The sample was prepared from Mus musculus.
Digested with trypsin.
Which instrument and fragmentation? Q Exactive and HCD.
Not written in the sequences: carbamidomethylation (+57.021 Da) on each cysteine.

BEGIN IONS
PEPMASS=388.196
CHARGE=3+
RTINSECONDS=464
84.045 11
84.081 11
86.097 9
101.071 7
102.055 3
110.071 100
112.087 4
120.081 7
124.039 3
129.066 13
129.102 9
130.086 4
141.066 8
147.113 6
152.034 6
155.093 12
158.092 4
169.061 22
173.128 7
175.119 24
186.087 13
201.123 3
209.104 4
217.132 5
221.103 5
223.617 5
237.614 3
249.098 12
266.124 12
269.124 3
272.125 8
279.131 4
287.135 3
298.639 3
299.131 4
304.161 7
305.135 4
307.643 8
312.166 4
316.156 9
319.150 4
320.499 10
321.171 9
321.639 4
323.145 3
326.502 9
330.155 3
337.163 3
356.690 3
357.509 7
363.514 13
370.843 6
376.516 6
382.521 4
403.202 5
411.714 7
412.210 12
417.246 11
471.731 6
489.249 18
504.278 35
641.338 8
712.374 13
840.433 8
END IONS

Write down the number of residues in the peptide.
10 amino acid residues.

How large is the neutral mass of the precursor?
It is 1161.566 Da, since (m/z − 1.00728) × 3 gives that value.

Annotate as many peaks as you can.
175.119 y1, 304.161 y2, 417.246 y3, 504.278 y4, 641.338 y5, 321.171 y5²⁺, 712.374 y6, 356.690 y6²⁺, 840.433 y7, 489.249 y8²⁺, 326.502 y8³⁺, 186.087 b2, 323.145 b3, 330.155 b6²⁺, 287.135 y2-NH3, 312.166 y5-H2O²⁺, 411.714 y7-H2O²⁺, 412.210 y7-NH3²⁺, 169.061 b2-NH3, 305.135 b3-H2O, 321.639 b6-NH3²⁺, 158.092 a2, 382.521 prec-NH3³⁺, 173.128 int SL-CO, 201.123 int SL, 209.104 int AH, 266.124 int QH, 337.163 int HQA, 84.045 E-H2O immonium, 86.097 L/I immonium, 101.071 Q immonium, 102.055 E immonium, 110.071 H immonium, 112.087 R-NH3 immonium

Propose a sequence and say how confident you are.
GQHQAHSLER (confidence 0.99)